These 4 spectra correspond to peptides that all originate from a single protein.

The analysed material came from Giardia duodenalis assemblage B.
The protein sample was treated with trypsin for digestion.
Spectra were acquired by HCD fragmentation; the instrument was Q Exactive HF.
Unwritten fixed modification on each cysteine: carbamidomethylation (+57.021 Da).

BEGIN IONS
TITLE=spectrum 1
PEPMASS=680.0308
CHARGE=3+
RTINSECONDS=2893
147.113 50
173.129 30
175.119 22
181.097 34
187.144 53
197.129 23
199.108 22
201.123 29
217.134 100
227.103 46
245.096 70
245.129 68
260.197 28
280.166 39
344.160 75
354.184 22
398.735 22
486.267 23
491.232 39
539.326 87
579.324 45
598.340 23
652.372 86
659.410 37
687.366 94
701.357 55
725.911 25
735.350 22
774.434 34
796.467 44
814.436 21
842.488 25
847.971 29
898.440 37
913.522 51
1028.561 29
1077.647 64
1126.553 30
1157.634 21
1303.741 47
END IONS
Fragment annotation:
mz,ion
147.11,y(1) +K
260.20,y(2) +L
659.41,y(7)
796.47,y(8) +H
398.74,y(8)(2+)
1077.65,y(11) +PAI
539.33,y(11)(2+)
1303.74,y(13) +PE
652.37,y(13)(2+)
725.91,y(14)(2+) +F
774.43,y(15)(2+) +P
847.97,y(16)(2+) +F
245.10,b(2) +M[Oxidation]P
344.16,b(3) +V
491.23,b(4) +F
735.35,b(6) +PF
181.10,b(2)-64
280.17,b(3)-64
197.13,internal PV
199.11,internal PE-28
217.13,internal FP-28
227.10,internal PE
245.13,internal FP
Candidates:
* M[Oxidation]PVFPFPEPAIHATGAVLK, 99%

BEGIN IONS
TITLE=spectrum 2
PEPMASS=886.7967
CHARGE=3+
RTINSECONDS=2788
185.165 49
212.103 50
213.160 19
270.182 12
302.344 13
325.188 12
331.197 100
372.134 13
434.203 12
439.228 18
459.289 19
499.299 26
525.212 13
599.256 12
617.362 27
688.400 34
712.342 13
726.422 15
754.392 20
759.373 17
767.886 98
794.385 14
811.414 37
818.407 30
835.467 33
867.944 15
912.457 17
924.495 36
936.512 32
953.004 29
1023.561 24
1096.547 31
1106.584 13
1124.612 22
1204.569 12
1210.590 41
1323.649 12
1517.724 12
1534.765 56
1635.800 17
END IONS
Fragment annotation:
mz,ion
331.20,y(3) +PSK
459.29,y(4) +K
617.36,y(6) +SA
688.40,y(7) +A
835.47,y(8) +F
936.51,y(9) +T
1096.55,y(10) +C
1210.59,y(11) +N
1534.77,y(14) +PNL
767.89,y(14)(2+)
1635.80,y(15) +T
818.41,y(15)(2+)
867.94,y(16)(2+) +V
953.00,y(18)(2+) +GI
213.16,b(2) +LV
270.18,b(3) +G
754.39,b(7)
811.41,b(8) +G
924.50,b(9) +I
1023.56,b(10) +V
1124.61,b(11) +T
1517.72,y(14)-17
759.37,y(14)-17(2+)
794.39,b(8)-17
185.17,a(2)
212.10,internal PN
325.19,internal PNL
372.13,internal PNC
439.23,internal PNLN
599.26,internal PNLNC
Candidates:
* LVGPNCLGIVTPNLNCTFASAKPSK, 99%

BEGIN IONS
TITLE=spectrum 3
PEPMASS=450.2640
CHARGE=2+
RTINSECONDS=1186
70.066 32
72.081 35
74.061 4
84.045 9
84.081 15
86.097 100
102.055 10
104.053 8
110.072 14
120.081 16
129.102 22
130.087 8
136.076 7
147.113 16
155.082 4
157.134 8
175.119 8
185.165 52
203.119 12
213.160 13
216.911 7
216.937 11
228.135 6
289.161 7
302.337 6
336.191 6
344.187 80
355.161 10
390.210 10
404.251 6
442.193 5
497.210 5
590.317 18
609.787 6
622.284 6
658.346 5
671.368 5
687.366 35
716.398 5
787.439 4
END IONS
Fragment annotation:
mz,ion
147.11,y(1) +K
404.25,y(4) +ASV
590.32,y(6) +GE
687.37,y(7) +P
344.19,y(7)(2+)
213.16,b(2) +VL
129.10,y(1)-18
130.09,y(1)-17
185.17,a(2)
155.08,internal PG
355.16,internal PGEA
442.19,internal PGEAS
70.07,immonium P
72.08,immonium V
84.05,immonium E-18
84.08,immonium K-17
86.10,immonium L/I
102.06,immonium E
Candidates:
* VLPGEASVK, 99%

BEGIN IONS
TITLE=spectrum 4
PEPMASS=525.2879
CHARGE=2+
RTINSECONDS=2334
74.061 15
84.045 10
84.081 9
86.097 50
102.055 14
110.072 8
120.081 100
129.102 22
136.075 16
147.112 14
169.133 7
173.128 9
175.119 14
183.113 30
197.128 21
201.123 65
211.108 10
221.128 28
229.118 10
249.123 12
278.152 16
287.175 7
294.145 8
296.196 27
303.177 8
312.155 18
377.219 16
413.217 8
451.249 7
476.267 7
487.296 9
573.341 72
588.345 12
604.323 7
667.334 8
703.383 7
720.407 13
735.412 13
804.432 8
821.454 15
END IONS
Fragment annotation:
mz,ion
147.11,y(1) +K
278.15,y(2) +M
377.22,y(3) +V
573.34,y(5) +PV
287.18,y(5)(2+)
720.41,y(6) +F
821.45,y(7) +T
229.12,b(2) +EV
129.10,y(1)-18
703.38,y(6)-17
804.43,y(7)-17
211.11,b(2)-18
312.16,b(3)-18
102.06,a(1)
201.12,a(2)
169.13,internal PV-28
197.13,internal PV
221.13,internal TF-28
249.12,internal TF
296.20,internal PVV
74.06,immonium T
84.05,immonium E-18
84.08,immonium K-17
120.08,immonium F
Candidates:
* EVTFPVVMK, 99%
Probable co-eluting peptide: EWFTAIGAR (2+, m/z 525.77): y(1) 175.12, y(3) 303.18, y(5) 487.30, y(6) 588.35, y(7) 735.41

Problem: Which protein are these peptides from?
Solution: Acyl-CoA synthetase (NDP forming) (QR46_0154, A0A132P0I2).

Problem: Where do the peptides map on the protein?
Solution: LVGPNCLGIVTPNLNCTFASAKPSK (127-151), VLPGEASVK (337-345), MPVFPFPEPAIHATGAVLK (430-448), EVTFPVVMK (522-530).

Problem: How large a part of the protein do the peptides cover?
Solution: The protein has 715 residues and they cover 62 of them (9%).